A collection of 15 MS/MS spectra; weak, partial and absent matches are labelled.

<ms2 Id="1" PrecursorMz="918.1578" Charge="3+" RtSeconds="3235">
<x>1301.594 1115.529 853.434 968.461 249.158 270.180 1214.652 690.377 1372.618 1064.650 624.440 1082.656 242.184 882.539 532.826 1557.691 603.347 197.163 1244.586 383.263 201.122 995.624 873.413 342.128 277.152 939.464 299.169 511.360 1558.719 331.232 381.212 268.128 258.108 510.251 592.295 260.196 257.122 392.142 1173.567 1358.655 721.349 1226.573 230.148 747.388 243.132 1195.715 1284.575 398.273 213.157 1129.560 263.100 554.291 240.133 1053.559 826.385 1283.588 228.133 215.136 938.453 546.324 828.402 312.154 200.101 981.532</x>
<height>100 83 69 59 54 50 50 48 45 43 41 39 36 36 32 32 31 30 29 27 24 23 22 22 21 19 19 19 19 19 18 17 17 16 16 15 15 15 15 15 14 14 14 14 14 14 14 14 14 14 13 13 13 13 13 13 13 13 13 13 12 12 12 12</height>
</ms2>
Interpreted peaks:
260.196	y(2) +IK
331.232	y(3) +A
230.148	y(4)²⁺ +Q
546.324	y(5) +S
603.347	y(6) +G
690.377	y(7) +S
853.434	y(8) +Y
968.461	y(9) +D
1115.529	y(10) +F
1244.586	y(11) +E
1301.594	y(12) +G
1372.618	y(13) +A
1557.691	y(15) +GQ
398.273	b(3) +(+57.02)-KVL
511.360	b(4) +I
624.440	b(5) +L
882.539	b(9)
995.624	b(10) +L
1082.656	b(11) +S
242.184	y(2)-H2O
1226.573	y(11)-H2O
1283.588	y(12)-H2O
1284.575	y(12)-NH3
1064.650	b(11)-H2O
532.826	b(11)-H2O²⁺
200.101	int(QA)
201.122	int(LS)
213.157	int(VL)
228.133	int(GGL)
257.122	int(GQA)
258.108	int(AGE)
263.100	int(FD)
299.169	int(IGQ)
392.142	int(EFD)
Call: (+57.02)-KVLILGSGGLSIGQAGEFDYSGSQAIK, probability 0.70

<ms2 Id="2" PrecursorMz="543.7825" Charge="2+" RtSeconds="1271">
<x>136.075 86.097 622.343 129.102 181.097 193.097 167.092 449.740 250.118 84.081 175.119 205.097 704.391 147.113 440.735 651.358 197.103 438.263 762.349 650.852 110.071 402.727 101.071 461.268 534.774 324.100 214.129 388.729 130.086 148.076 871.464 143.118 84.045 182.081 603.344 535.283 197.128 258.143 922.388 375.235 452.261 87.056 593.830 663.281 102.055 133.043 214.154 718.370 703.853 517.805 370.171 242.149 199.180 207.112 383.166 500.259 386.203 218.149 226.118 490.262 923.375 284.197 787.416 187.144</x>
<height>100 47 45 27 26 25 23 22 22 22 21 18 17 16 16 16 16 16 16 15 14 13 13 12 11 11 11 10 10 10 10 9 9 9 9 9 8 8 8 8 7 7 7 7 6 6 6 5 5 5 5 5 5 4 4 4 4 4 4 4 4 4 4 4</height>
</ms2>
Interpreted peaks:
175.119	y(1) +R
375.235	y(3) +LS
490.262	y(4) +D
603.344	y(5) +L
704.391	y(6) +T
449.740	y(7)²⁺ +H(+57.02)
500.259	y(8)²⁺ +T
383.166	b(3) +STH(+57.02)
440.735	y(7)-H2O²⁺
534.774	parent-H2O²⁺
86.097	Imm-L/I
110.071	Imm-H
Call: STH(+57.02)TLDLSR, probability 0.90

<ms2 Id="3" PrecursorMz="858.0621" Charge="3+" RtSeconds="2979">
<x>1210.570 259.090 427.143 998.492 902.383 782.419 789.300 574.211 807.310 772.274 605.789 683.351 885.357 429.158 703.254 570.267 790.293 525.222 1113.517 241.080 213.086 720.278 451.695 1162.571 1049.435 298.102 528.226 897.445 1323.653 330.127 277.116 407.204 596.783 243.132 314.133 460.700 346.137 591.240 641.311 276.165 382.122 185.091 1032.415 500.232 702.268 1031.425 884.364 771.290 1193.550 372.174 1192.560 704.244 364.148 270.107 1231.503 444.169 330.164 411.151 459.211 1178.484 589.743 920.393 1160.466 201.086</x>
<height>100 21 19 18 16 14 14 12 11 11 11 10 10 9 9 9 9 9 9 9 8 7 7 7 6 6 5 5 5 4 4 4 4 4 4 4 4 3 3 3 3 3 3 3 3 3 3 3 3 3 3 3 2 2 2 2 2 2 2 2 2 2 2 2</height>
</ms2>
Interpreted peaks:
276.165	y(2) +TR
407.204	y(3) +M
570.267	y(4) +Y
683.351	y(5) +L
782.419	y(6) +V
897.445	y(7) +D
998.492	y(8) +T
1113.517	y(9) +D
1210.570	y(10) +P
605.789	y(10)²⁺
1323.653	y(11) +L
444.169	b(3) +QE(+57.02)E
591.240	b(4) +F
720.278	b(5) +E
807.310	b(6) +S
920.393	b(7) +I
1049.435	b(8) +E
1178.484	b(9) +E
1192.560	y(10)-H2O
1193.550	y(10)-NH3
596.783	y(10)-H2O²⁺
298.102	b(2)-NH3
427.143	b(3)-NH3
574.211	b(4)-NH3
702.268	b(5)-H2O
703.254	b(5)-NH3
789.300	b(6)-H2O
902.383	b(7)-H2O
1031.425	b(8)-H2O
1032.415	b(8)-NH3
1160.466	b(9)-H2O
1231.503	b(10)-H2O
185.091	int(PD-CO)
201.086	int(EA)
213.086	int(PD)
241.080	int(EE-H2O)
243.132	int(IE)
259.090	int(EE)
277.116	int(EF)
314.133	int(PDT)
330.127	int(EEA)
330.164	int(ESI)
346.137	int(FES-H2O)
364.148	int(FES)
372.174	int(IEE)
429.158	int(PDTD)
528.226	int(PDTDV)
641.311	int(PDTDVL)
Call: QE(+57.02)EFESIEEALPDTDVLYMTR, probability 0.25; alternatively QEE(+57.02)FESIEEALPDTDVLYMTR, probability 0.25; alternatively (+57.02)-QEEFESIEEALPDTDVLYMTR, probability 0.20
The site of the modification is ambiguous.

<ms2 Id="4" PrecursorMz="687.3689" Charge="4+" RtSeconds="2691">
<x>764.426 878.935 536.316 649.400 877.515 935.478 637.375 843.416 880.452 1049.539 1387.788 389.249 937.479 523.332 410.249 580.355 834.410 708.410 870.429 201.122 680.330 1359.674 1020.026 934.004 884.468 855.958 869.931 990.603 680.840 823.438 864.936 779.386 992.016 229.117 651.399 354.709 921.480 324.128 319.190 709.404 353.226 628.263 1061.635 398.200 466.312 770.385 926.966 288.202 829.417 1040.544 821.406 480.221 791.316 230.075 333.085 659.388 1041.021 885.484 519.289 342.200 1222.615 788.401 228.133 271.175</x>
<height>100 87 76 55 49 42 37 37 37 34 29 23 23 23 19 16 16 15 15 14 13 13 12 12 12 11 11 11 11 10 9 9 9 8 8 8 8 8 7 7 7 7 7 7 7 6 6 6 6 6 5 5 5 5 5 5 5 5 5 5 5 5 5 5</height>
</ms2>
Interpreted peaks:
288.202	y(2) +IR
389.249	y(3) +T
536.316	y(4) +F
649.400	y(5) +I
764.426	y(6) +D
877.515	y(7) +L
990.603	y(8) +L
1061.635	y(9) +A
1387.788	y(12) +PTQ
855.958	y(15)²⁺ +GEH
934.004	y(17)²⁺ +GV
1020.026	y(19)²⁺ +GD
410.249	b(3) +(+57.02)-RPV
523.332	b(4) +I
637.375	b(5) +N
319.190	b(5)²⁺
708.410	b(6) +A
354.709	b(6)²⁺
880.452	b(8) +GD
937.479	b(9) +G
1222.615	b(12) +VGE
1359.674	b(13) +H
779.386	b(15)²⁺ +PT
843.416	b(16)²⁺ +Q
878.935	b(17)²⁺ +A
935.478	b(18)²⁺ +L
992.016	b(19)²⁺ +L
1049.539	b(20)²⁺ +D
271.175	y(2)-NH3
519.289	y(4)-NH3
770.385	b(15)-H2O²⁺
834.410	b(16)-H2O²⁺
869.931	b(17)-H2O²⁺
870.429	b(17)-NH3²⁺
926.966	b(18)-NH3²⁺
1041.021	b(20)-NH3²⁺
201.122	int(LD-CO)
228.133	int(IN)
229.117	int(LD)
230.075	int(GDG)
324.128	int(GEH)
342.200	int(LLD)
398.200	int(PTQA)
Call: (+57.02)-RPVINAGDGVGEHPTQALLDIFTIR, probability 0.45

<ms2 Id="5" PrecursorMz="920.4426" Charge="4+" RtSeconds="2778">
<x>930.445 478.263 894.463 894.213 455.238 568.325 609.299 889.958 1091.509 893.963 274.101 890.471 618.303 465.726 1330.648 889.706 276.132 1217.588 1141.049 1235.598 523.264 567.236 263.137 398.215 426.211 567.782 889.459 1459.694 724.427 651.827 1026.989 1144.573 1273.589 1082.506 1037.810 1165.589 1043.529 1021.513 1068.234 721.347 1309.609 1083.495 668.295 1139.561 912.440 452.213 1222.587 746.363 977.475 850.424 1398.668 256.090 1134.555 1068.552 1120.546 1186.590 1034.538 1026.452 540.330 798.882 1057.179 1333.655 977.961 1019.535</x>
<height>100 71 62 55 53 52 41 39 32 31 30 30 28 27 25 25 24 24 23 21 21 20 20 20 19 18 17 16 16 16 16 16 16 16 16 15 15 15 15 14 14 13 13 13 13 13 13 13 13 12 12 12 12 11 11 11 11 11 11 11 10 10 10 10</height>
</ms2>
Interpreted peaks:
478.263	y(4)
609.299	y(5) +M
746.363	y(6) +H
930.445	y(8) +PS
465.726	y(8)²⁺
1043.529	y(9) +I
1144.573	y(10) +T
1330.648	y(11) +W
1459.694	y(12) +E
798.882	y(13)²⁺ +H
1026.989	y(17)²⁺
1091.509	y(18)²⁺ +E
1141.049	y(19)²⁺ +V
1222.587	y(20)²⁺ +Y
1037.810	y(26)³⁺
455.238	b(3) +IFH(+57.02)
568.325	b(4) +L
890.471	b(7) +PPQ
1019.535	b(8) +E
1134.555	b(9) +D
567.782	b(9)²⁺
1235.598	b(10) +T
618.303	b(10)²⁺
1398.668	b(11) +Y
977.475	b(16)²⁺
912.440	y(8)-H2O
721.347	y(12)-H2O²⁺
1082.506	y(18)-H2O²⁺
1217.588	b(10)-H2O
1309.609	b(21)-H2O²⁺
540.330	a(4)
263.137	int(YV)
452.213	int(PPQE)
567.236	int(PPQED)
Call: IFH(+57.02)LPPQEDTYVEVDLEHEWTIPSHMPFSK, probability 0.40; alternatively (+57.02)-IFHLPPQEDTYVEVDLEHEWTIPSHMPFSK, probability 0.30
The site of the modification is ambiguous.

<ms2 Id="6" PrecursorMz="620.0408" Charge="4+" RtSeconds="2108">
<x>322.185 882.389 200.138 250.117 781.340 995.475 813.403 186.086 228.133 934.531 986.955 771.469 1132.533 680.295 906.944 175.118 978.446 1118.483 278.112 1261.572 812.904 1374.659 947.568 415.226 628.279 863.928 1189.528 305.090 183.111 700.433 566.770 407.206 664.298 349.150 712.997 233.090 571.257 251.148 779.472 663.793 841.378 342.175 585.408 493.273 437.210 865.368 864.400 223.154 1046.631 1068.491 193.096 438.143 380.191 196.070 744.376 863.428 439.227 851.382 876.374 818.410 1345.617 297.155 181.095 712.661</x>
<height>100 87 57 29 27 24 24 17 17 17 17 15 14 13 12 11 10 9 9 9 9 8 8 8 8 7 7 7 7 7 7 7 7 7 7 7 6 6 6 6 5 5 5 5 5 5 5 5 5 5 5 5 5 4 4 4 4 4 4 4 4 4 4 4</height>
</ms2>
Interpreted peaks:
175.118	y(1) +R
322.185	y(2) +F
437.210	y(3) +D
680.295	y(5) +NE
781.340	y(6) +T
882.389	y(7) +T
995.475	y(8) +I
1132.533	y(9) +H
566.770	y(9)²⁺
1261.572	y(10) +E
1374.659	y(11) +L
744.376	y(12)²⁺ +L
812.904	y(13)²⁺ +H
863.428	y(14)²⁺ +T
906.944	y(15)²⁺ +S
986.955	y(16)²⁺ +C(+57.02)
1068.491	y(17)²⁺ +Y
712.661	y(17)³⁺
228.133	b(2) +(+57.02)-VA
342.175	b(3) +N
1345.617	b(11)
865.368	y(7)-NH3
978.446	y(8)-NH3
664.298	b(11)-H2O²⁺
200.138	a(2)
186.086	int(AN)
223.154	int(HL-CO)
250.117	int(NY-CO)
251.148	int(HL)
278.112	int(NY)
349.150	int(ANY)
380.191	int(LEH)
438.143	int(NYC(+57.02))
439.227	int(STHL)
493.273	int(HLLE)
712.997	y(17)³⁺ 13C
863.928	y(14)²⁺ 13C
Call: (+57.02)-VANYC(+57.02)STHLLEHITTNEDFR, probability 0.60

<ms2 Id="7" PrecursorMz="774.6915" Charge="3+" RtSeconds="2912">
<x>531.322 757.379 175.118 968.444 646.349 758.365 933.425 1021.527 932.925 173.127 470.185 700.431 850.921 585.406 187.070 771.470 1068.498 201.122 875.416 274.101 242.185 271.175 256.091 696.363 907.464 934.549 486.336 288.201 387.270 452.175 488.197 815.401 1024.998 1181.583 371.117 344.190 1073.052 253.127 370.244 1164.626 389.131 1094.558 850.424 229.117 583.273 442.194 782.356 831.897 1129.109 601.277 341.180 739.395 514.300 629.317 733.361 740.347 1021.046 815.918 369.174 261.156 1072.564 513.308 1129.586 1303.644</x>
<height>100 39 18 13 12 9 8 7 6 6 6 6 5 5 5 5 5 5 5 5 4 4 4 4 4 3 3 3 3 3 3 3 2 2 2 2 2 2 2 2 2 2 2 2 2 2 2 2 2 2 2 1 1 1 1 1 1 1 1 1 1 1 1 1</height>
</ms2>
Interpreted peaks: -
Call: no peptide assigned

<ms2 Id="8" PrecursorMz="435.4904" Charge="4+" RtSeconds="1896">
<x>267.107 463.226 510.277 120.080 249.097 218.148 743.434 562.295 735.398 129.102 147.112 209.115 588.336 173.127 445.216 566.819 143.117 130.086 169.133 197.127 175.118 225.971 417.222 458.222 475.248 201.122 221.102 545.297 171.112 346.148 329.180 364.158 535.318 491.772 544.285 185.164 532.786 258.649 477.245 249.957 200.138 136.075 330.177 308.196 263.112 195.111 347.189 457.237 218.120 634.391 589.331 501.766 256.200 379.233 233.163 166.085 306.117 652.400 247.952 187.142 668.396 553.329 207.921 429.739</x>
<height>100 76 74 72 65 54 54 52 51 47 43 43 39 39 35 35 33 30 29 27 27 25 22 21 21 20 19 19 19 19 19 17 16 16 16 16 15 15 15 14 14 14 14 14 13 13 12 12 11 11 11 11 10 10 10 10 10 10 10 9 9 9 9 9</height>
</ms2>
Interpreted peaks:
147.112	y(1) +K
218.148	y(2) +A
347.189	y(3) +E
475.248	y(4) +Q
588.336	y(5) +I
735.398	y(6) +F
532.786	y(8)²⁺ +SK(+114.03)
267.107	b(2) +EH
364.158	b(3) +P
463.226	b(4) +V
562.295	b(5) +V
129.102	y(1)-H2O
130.086	y(1)-NH3
200.138	y(2)-H2O
201.122	y(2)-NH3
329.180	y(3)-H2O
457.237	y(4)-H2O
458.222	y(4)-NH3
249.097	b(2)-H2O
346.148	b(3)-H2O
445.216	b(4)-H2O
544.285	b(5)-H2O
169.133	int(PV-CO)
197.127	int(PV)
120.080	Imm-F
Call: EHPVVISK(+114.03)FIQEAK, probability 0.85

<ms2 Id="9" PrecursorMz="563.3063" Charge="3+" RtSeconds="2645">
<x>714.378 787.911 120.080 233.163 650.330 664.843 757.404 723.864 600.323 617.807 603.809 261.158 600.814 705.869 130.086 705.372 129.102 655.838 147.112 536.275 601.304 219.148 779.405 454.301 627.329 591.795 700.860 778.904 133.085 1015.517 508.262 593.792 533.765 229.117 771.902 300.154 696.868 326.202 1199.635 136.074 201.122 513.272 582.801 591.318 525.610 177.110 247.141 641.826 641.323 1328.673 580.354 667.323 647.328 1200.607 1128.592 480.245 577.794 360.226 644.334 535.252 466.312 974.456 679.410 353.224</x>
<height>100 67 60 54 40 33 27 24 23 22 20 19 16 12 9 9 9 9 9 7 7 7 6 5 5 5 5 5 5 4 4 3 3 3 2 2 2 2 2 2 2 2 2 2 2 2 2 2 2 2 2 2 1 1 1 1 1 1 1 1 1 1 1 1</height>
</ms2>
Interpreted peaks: -
Call: no confident match

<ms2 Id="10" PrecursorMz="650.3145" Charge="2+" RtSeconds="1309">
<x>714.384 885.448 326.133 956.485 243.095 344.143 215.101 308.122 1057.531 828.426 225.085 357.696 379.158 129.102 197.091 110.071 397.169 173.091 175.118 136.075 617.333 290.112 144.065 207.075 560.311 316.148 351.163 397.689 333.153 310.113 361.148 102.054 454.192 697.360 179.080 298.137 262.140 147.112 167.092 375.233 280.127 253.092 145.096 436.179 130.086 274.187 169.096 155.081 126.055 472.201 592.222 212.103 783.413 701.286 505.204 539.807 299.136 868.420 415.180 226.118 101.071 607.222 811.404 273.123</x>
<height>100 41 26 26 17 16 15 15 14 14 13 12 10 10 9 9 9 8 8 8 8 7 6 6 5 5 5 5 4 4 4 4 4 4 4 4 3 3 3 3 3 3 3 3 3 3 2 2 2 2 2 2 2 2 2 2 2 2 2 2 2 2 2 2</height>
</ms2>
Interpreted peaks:
175.118	y(1) +R
274.187	y(2) +V
375.233	y(3) +T
560.311	y(5) +GQ
617.333	y(6) +G
714.384	y(7) +P
357.696	y(7)²⁺
828.426	y(8) +N
885.448	y(9) +G
956.485	y(10) +A
1057.531	y(11) +T
243.095	b(2) +(+42.01)-EA
344.143	b(3) +T
415.180	b(4) +A
472.201	b(5) +G
697.360	y(7)-NH3
811.404	y(8)-NH3
868.420	y(9)-NH3
225.085	b(2)-H2O
326.133	b(3)-H2O
397.169	b(4)-H2O
454.192	b(5)-H2O
144.065	a(1)
215.101	a(2)
316.148	a(3)
145.096	int(AT-CO)
155.081	int(PG)
173.091	int(AT)
212.103	int(NP)
101.071	Imm-Q
102.054	Imm-E
Call: (+42.01)-EATAGNPGGQTVR, probability 0.75

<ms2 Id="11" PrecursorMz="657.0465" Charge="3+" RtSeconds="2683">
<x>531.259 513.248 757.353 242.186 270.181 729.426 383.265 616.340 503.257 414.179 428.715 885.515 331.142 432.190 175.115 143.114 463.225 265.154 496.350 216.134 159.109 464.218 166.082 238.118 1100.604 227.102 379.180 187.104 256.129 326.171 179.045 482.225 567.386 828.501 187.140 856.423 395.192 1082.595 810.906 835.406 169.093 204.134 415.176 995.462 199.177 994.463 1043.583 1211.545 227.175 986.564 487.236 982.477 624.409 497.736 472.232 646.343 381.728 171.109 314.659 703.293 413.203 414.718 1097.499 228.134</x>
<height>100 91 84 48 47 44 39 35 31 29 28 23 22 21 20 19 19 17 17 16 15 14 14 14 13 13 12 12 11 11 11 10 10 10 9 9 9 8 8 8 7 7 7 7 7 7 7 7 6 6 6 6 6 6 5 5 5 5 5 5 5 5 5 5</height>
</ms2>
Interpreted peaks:
503.257	y(4)
616.340	y(5) +L
729.426	y(6) +L
828.501	y(7) +V
885.515	y(8) +G
986.564	y(9) +T
1043.583	y(10) +G
1100.604	y(11) +G
270.181	b(2) +(+57.02)-VL
383.265	b(3) +L
496.350	b(4) +L
567.386	b(5) +A
624.409	b(6) +G
1082.595	y(11)-H2O
242.186	a(2)
Call: (+57.02)-VLLLAGSSAGGTGVLLNVDR, probability 0.75

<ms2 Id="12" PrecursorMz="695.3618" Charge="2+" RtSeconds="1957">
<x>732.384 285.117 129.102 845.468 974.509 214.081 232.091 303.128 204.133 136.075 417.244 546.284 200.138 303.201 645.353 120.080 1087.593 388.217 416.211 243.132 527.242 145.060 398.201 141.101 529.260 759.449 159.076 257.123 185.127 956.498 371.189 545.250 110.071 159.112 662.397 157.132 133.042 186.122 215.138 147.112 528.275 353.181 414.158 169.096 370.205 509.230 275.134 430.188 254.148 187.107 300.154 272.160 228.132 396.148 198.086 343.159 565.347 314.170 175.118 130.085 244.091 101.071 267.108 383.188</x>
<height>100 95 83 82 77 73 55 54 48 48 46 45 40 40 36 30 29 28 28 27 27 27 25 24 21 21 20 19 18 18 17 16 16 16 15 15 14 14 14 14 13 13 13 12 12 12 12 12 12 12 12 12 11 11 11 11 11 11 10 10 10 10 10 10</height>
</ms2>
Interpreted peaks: -
Call: no reliable match

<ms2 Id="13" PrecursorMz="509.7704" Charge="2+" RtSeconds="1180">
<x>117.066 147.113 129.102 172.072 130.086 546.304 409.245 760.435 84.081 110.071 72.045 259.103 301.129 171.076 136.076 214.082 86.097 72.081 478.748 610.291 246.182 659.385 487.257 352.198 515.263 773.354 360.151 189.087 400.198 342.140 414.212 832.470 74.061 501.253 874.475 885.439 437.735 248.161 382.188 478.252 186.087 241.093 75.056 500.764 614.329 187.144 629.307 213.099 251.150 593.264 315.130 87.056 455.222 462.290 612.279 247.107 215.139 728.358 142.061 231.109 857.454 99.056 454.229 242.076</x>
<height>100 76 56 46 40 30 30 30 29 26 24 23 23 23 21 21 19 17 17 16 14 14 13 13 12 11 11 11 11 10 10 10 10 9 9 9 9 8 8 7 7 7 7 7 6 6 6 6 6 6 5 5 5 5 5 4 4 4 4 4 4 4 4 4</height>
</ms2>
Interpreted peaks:
147.113	y(1) +K
246.182	y(2) +V
409.245	y(3) +Y
546.304	y(4) +H
659.385	y(5) +L
760.435	y(6) +T
874.475	y(7) +N
437.735	y(7)²⁺
259.103	b(2) +(+57.02)-SN
360.151	b(3) +T
610.291	b(5) +LH
773.354	b(6) +Y
129.102	y(1)-H2O
130.086	y(1)-NH3
857.454	y(7)-NH3
241.093	b(2)-H2O
242.076	b(2)-NH3
342.140	b(3)-H2O
455.222	b(4)-H2O
593.264	b(5)-NH3
117.066	a(1)
231.109	a(2)
500.764	parent-H2O²⁺
501.253	parent-NH3²⁺
187.144	int(TL-CO)
215.139	int(TL)
251.150	int(LH)
301.129	int(HY)
352.198	int(TLH)
400.198	int(HYV)
414.212	int(LHY)
515.263	int(TLHY)
72.081	Imm-V
74.061	Imm-T
84.081	Imm-K-NH3
86.097	Imm-L/I
87.056	Imm-N
110.071	Imm-H
136.076	Imm-Y
Call: (+57.02)-SNTLHYVK, probability 0.90

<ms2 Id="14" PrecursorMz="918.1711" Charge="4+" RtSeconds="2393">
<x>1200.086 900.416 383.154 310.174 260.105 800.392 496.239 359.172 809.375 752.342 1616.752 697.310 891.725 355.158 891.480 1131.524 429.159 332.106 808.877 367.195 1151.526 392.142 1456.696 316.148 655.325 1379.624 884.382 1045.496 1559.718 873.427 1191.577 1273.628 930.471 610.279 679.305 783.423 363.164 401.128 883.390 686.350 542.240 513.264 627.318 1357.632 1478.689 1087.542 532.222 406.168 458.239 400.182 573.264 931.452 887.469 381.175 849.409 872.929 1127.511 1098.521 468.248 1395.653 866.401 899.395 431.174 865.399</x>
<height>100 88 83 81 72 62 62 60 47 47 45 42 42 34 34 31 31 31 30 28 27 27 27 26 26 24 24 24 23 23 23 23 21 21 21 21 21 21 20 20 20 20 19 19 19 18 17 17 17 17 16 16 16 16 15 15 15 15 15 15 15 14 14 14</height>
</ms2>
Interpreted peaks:
310.174	y(2) +YK
752.342	y(6)
1616.752	y(14)
808.877	y(14)²⁺
872.929	y(15)²⁺ +K
1200.086	y(21)²⁺
800.392	y(21)³⁺
1273.628	y(22)²⁺ +F
849.409	y(22)³⁺
1395.653	y(24)²⁺ +DE
316.148	b(3) +SID
431.174	b(4) +D
532.222	b(5) +T
1191.577	y(21)-NH3²⁺
332.106	int(DDT)
392.142	int(FDE)
429.159	int(PESD)
542.240	int(PESDI)
655.325	int(PESDIL)
809.375	y(14)²⁺ 13C
873.427	y(15)²⁺ 13C
Call: SIDDTSNFDEFPESDILKPTVATSNH(+57.02)PETDYK, probability 0.35

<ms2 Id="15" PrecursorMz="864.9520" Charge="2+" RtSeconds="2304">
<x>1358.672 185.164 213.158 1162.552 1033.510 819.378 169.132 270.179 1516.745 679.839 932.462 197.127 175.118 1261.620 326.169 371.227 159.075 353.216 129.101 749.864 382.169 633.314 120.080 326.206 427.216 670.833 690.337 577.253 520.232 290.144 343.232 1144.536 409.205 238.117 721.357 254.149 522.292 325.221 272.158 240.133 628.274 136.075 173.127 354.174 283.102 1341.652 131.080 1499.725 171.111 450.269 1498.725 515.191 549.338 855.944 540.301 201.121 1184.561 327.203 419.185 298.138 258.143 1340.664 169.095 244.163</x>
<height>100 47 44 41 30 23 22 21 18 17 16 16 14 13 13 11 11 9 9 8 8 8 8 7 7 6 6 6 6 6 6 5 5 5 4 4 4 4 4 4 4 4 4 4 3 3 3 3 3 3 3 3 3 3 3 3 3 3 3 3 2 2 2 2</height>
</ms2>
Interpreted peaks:
175.118	y(1) +R
290.144	y(2) +D
419.185	y(3) +E
520.232	y(4) +T
633.314	y(5) +L
819.378	y(6) +E(+57.02)
932.462	y(7) +I
1033.510	y(8) +T
1162.552	y(9) +E
1261.620	y(10) +V
1358.672	y(11) +P
679.839	y(11)²⁺
1516.745	y(13) +GT
213.158	b(2) +VL
270.179	b(3) +G
371.227	b(4) +T
1144.536	y(9)-H2O
1340.664	y(11)-H2O
1341.652	y(11)-NH3
670.833	y(11)-H2O²⁺
721.357	y(12)-H2O²⁺
1498.725	y(13)-H2O
1499.725	y(13)-NH3
749.864	y(13)-H2O²⁺
353.216	b(4)-H2O
450.269	b(5)-H2O
549.338	b(6)-H2O
185.164	a(2)
343.232	a(4)
855.944	parent-H2O²⁺
131.080	int(GT-CO)
159.075	int(GT)
169.132	int(PV-CO)
171.111	int(LG)
197.127	int(PV)
254.149	int(LGT-H2O)
272.158	int(LGT)
326.169	int(PVE)
427.216	int(TPVE)
540.301	int(PVETI)
Call: VLGTPVETIE(+57.02)LTEDR, probability 0.65; alternatively VLGTPVETIELTE(+57.02)DR, probability 0.05
The site of the modification is ambiguous.

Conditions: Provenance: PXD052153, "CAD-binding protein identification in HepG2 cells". Sample species: Homo sapiens. The study asks how CAD (trifunctional carbamoyl-phosphate synthase, aspartate transcarbamoylase, dihydroorotase) promotes cancer cell proliferation. FLAG-tagged CAD was affinity-purified from stably expressing HepG2 cells, and co-purifying proteins were identified by tandem mass spectrometry. Sample conditions: strain: HepG2; material: cell lysate; genotype: stable expression of FLAG-tagged CAD; treatment: pull-down with bait FLAG-CAD; extract: anti-FLAG M2 affinity purification, on-bead tryptic digest. The proteins were cleaved with trypsin. Instrument = Q Exactive; fragmentation = HCD.